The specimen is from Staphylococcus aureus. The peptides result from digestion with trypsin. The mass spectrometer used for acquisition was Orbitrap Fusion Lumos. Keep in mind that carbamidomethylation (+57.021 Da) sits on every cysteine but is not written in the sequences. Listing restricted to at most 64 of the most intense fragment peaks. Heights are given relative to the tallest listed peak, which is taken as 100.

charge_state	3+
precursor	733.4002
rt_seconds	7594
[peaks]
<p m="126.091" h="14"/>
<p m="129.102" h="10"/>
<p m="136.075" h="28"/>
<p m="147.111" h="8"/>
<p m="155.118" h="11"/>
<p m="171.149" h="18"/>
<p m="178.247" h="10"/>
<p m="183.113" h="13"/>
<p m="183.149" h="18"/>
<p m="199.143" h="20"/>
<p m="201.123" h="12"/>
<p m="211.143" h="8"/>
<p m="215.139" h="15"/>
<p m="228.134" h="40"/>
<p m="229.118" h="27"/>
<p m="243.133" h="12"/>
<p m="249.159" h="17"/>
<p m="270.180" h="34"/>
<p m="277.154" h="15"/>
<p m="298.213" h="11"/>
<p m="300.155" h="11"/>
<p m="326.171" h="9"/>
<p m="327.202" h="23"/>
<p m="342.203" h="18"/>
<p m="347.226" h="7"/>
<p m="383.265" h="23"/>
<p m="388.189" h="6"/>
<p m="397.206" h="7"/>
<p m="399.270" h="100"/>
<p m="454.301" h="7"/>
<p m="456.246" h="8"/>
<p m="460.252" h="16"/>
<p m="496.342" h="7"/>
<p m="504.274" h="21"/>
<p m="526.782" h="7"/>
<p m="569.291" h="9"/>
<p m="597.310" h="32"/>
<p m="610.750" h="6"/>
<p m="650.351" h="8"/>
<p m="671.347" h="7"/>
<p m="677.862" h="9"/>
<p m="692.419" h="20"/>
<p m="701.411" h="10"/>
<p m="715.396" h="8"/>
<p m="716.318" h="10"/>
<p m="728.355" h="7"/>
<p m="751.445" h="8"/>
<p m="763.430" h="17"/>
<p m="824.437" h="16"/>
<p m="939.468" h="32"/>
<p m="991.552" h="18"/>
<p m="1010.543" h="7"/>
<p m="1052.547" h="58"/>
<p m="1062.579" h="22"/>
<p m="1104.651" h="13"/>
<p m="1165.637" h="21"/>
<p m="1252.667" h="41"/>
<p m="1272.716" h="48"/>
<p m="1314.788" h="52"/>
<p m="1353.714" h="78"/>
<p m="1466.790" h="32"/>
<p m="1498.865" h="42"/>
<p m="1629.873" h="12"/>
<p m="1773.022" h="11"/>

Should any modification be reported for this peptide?
No, none.

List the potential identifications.
NLVEIYLTSIIDNLHNAQK (0.99)

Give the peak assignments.
129.102,y1-H2O
136.075,immonium Y
147.111,y1
228.134,b2
327.202,b3
342.203,int LVE
456.246,b4
460.252,y4
526.782,y9^2+
597.310,y5
824.437,y7
939.468,y8
1052.547,y9
1165.637,y10
1252.667,y11
1353.714,y12
1466.790,y13
1629.873,y14

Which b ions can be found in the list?
b2, b3 and b4.